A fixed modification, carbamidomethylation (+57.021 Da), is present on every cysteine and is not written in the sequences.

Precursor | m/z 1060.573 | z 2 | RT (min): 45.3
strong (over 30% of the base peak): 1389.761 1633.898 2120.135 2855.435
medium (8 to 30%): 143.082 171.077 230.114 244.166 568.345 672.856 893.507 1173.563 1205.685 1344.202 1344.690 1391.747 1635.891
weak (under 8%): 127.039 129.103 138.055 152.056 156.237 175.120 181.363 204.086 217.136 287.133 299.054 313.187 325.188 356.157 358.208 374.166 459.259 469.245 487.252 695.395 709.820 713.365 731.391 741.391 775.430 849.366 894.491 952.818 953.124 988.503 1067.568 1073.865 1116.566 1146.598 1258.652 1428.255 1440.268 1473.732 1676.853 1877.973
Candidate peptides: {"TQGSLPFPSPSKPVEPLNPK": "very strong"}
Modified residues: none | Elemental formula: C97H154N24O29 | Calculated monoisotopic mass: 2119.1314 Da | Share of listed intensity explained: 57% | Bonds covered: 10 of 19 | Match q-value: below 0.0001 | Source protein: Podocin (NPHS2, Q9NP85) | Residues: 357-376 | Residues the ladder does not order: T1-Q2, P6-F7, P8-S9, P10-K12, P13-E15, P16-L17, P19-K20
Peak identities:
129.103: y1-H2O
230.114: b2
244.166: y2
287.133: b3
313.187: PSK internal
325.188: PLN internal
356.157: b4-H2O
358.208: y3
374.166: b4
459.259: a5
469.245: b5-H2O
487.252: b5
568.345: y5
695.395: y13^2+
713.365: b7-H2O
893.507: y8
1205.685: y11
1389.761: y13
1633.898: y15
2120.135: parent

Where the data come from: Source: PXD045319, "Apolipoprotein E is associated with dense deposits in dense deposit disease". The sample originates from Homo sapiens. The sample: material: laser-microdissected glomeruli (FFPE kidney biopsy). The protease used was trypsin.